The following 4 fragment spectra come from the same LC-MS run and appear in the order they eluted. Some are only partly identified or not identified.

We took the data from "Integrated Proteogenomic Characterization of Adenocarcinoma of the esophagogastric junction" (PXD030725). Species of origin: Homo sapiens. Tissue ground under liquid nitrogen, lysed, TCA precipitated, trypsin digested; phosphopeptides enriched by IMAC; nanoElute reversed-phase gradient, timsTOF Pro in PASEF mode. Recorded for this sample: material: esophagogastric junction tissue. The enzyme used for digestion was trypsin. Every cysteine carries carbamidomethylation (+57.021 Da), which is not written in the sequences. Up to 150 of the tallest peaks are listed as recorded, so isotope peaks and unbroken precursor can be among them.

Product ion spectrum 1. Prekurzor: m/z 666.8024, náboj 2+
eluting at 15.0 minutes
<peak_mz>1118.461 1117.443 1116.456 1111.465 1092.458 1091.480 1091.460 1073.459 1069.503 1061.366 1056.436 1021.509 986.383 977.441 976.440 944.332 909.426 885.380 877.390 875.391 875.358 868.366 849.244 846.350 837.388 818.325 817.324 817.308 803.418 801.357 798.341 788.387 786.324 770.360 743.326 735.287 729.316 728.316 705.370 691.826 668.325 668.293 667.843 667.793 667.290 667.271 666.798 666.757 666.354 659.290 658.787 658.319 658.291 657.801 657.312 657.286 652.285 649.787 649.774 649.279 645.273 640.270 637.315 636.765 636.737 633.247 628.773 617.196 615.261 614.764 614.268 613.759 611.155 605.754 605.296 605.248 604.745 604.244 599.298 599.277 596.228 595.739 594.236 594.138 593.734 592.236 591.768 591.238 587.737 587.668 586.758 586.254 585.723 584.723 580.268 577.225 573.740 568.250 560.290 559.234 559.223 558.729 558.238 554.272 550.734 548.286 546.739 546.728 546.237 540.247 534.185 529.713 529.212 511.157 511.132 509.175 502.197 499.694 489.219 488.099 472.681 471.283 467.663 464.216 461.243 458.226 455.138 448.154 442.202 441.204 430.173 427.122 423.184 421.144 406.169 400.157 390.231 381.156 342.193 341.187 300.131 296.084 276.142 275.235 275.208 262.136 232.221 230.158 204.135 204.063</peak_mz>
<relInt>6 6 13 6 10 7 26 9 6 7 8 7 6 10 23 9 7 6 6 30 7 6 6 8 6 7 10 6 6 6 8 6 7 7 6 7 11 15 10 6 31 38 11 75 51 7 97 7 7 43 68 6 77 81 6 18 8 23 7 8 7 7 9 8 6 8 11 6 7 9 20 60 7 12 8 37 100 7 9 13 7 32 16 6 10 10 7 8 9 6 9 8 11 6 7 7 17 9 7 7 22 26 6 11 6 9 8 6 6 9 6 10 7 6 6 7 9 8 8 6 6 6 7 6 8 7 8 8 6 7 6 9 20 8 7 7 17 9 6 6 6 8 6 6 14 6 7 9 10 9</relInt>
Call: QLDTFEEEHGK, probability 99%
Cleavages seen: 6 of 10
Neutral mass: 1331.590 Da
Peak assignments:
- y2, 204.135
- y5, 599.277
- y6, 728.316
- y7, 875.391
- y8, 976.440
- y9, 1091.460
- y9 2+, 546.237
- b4, 458.226
- b5, 605.296
- y9-H2O, 1073.459
- b4-NH3, 441.204
- b7-NH3, 846.350
- b9-H2O, 1111.465
- p-H2O 2+, 657.801
- p-NH3 2+, 658.291
- y9 2+ iso1, 546.739
- p-NH3 2+ iso1, 658.787
- p-NH3 2+ iso2, 659.290
- y6 iso1, 729.316
- y8 iso1, 977.441
- y9 iso1, 1092.458

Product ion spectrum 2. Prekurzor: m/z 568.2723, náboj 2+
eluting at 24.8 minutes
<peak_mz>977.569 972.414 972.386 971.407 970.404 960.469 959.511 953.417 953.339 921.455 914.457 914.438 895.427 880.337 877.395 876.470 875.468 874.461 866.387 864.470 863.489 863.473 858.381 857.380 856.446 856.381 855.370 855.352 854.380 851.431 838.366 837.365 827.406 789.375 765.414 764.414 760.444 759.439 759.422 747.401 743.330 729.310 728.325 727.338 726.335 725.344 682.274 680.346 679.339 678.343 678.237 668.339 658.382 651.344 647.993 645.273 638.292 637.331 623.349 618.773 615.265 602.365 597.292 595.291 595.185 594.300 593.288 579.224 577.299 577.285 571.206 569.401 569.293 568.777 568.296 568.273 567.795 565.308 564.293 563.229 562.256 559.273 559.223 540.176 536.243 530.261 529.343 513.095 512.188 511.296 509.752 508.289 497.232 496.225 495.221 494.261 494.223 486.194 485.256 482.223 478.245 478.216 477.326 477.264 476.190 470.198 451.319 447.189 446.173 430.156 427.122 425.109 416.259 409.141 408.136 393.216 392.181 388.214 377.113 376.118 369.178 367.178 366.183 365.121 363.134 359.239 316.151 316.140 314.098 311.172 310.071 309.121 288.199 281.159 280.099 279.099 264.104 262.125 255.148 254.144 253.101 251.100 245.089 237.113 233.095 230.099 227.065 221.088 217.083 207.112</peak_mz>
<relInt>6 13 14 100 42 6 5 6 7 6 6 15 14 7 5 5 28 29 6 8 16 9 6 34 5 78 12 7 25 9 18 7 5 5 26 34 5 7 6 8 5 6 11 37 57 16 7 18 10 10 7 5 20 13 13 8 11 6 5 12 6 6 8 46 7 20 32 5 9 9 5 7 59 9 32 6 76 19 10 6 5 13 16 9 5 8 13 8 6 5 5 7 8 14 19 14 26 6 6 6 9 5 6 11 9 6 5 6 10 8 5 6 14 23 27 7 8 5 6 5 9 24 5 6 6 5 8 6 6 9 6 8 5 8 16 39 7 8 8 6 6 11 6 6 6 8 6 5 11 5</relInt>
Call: CTDTELQLR, probability 90%
Cleavages seen: 6 of 8
Neutral mass: 1134.530 Da
Peak assignments:
- y2, 288.199
- y3, 416.259
- y4, 529.343
- y5, 658.382
- y6, 759.439
- y7, 874.461
- b3, 377.113
- y7-H2O, 856.446
- p-H2O 2+, 559.273
- p 2+, 568.273
- y6 iso1, 760.444
- y7 iso1, 875.468
- y7 iso2, 876.470

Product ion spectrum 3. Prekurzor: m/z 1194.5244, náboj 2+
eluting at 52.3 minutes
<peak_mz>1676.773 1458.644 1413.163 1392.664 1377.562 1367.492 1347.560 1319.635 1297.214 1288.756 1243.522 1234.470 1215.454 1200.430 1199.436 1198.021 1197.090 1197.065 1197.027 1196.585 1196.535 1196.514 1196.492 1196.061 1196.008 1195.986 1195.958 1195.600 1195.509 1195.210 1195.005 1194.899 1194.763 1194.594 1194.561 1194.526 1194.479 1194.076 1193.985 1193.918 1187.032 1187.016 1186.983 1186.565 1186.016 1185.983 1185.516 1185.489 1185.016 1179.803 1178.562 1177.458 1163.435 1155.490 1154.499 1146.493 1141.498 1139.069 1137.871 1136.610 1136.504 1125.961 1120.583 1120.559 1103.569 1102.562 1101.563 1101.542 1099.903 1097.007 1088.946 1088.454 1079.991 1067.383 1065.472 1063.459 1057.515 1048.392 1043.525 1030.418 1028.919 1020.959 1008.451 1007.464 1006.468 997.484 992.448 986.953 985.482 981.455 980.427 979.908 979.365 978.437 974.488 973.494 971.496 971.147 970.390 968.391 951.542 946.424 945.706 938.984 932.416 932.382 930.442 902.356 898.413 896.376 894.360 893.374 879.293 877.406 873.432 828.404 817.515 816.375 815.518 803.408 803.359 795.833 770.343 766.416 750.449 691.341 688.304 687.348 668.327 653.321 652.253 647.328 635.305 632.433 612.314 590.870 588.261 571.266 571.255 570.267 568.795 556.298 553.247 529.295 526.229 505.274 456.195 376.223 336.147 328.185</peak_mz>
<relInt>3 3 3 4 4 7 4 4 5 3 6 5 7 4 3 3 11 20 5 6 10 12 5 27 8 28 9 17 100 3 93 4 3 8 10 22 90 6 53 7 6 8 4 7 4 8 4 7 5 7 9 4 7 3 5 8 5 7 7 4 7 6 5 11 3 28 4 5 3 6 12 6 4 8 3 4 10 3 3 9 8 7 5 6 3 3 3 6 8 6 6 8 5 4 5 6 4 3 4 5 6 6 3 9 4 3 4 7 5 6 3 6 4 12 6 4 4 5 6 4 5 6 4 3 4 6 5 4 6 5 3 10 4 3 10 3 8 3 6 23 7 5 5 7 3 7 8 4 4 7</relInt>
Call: LVDVEEMNYM[Oxidation]AAEGEGEVCVK, probability 70%; or LVDVEEM[Oxidation]NYMAAEGEGEVCVK, probability 15%
The fragments leave the site open.
Neutral mass: 2387.034 Da
Peak assignments (first sequence):
- y4, 505.274
- y6, 691.341
- y8, 877.406
- y13, 1458.644
- y19 2+, 1088.454
- b3, 328.185
- b5, 556.298
- b7, 816.375
- b8, 930.442
- y7-NH3, 803.359
- p 2+, 1194.526
- y19 2+ iso1, 1088.946

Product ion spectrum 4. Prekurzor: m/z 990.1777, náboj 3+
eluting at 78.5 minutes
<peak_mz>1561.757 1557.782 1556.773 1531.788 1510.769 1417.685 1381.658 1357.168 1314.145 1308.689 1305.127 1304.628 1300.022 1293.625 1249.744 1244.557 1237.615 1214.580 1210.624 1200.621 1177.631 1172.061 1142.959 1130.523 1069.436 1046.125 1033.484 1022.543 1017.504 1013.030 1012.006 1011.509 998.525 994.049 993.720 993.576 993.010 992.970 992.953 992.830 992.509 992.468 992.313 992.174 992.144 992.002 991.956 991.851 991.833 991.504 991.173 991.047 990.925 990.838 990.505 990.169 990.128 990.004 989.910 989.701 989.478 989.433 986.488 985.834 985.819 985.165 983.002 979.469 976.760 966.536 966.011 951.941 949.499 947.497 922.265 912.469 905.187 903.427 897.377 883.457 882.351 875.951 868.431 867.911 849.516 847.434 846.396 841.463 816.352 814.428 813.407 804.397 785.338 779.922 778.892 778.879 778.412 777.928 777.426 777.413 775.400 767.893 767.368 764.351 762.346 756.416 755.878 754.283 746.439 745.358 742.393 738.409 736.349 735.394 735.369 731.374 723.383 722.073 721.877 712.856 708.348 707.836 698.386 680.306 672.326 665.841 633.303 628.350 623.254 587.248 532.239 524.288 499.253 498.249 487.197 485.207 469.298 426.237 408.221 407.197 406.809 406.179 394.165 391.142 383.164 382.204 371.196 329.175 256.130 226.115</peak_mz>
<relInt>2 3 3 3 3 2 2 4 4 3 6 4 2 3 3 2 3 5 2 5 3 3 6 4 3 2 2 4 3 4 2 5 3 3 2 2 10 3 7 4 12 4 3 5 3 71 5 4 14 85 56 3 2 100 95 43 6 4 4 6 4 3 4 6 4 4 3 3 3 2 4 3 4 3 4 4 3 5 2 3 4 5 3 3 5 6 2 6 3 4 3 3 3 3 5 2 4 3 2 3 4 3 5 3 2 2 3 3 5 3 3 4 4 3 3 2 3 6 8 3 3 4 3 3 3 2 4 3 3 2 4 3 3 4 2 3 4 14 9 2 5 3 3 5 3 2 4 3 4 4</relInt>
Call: RVDVNSAVAMGEVILAVCHPDCITTIK, probability 90%
Cleavages seen: 11 of 26
Neutral mass: 2967.511 Da
Peak assignments:
- y6, 735.394
- y8, 947.497
- y10, 1244.557
- y11 2+, 672.326
- y12 2+, 707.836
- y25 2+, 1357.168
- b3, 371.196
- b7, 742.393
- b8, 841.463
- b9, 912.469
- b15 2+, 777.928
- b19 2+, 1011.509
- b24 2+, 1304.628
- y13-NH3, 1510.769
- y13-NH3 2+, 755.878
- b14-NH3 2+, 712.856
- p 3+, 990.169
- p 3+ iso1, 990.505
- p 3+ iso2, 990.838
- p 3+ iso3, 991.173
- b19 2+ iso1, 1012.006
- b24 2+ iso1, 1305.127